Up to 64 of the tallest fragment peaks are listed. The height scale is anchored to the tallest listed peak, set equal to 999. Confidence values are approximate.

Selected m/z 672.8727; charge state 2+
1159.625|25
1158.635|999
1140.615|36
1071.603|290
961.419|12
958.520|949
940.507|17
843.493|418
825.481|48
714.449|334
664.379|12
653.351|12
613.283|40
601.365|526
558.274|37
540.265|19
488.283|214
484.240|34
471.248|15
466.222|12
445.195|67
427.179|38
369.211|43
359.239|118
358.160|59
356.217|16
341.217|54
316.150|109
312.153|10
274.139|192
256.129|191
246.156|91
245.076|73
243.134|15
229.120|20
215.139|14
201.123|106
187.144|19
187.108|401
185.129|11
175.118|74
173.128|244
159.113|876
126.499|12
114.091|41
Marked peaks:
1158.635: y10
958.520: y8
159.113: a2
601.365: y5
843.493: y7
187.108: b2
714.449: y6
1071.603: y9
173.128: internal-SL-CO
488.283: y4
274.139: b3
256.129: b3-H2O
359.239: y3
316.150: internal-SLD
201.123: internal-SL
246.156: y2
175.118: y1
245.076: internal-DE
445.195: internal-SLDE
358.160: internal-LDE
825.481: y7-H2O
369.211: b4-H2O
613.283: b6-H2O
1140.615: y10-H2O
484.240: b5-H2O
229.120: internal-LD
940.507: y8-H2O
356.217: internal-EII
471.248: internal-LDEI
243.134: internal-EI
215.139: internal-EI-CO
185.129: internal-IA
Candidates:
  SVSLDEIIEIAR, 0.99
Modifications: none
Calculated mass: 1343.7296 Da
Matched intensity: 96%
Source protein: 60S ribosomal protein L12 (SMACR_04007, A0A8S8ZKE5)
Protein positions: 103-114
Taxon: Sordaria macrospora
Order not shown by the fragments: S1-V2

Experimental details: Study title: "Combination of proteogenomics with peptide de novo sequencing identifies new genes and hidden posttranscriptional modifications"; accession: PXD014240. Sample organism: Sordaria macrospora. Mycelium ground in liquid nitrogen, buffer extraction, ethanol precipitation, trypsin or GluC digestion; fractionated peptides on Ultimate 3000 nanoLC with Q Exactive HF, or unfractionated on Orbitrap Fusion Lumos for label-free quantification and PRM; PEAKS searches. Experimental condition: strain: R19027 (wild type); genotype: wild type; genome: PRJNA391581; material: mycelium; time: 7 days; medium: BMM liquid medium; method: trypsin digestion, pH 8. Digestion was done with trypsin.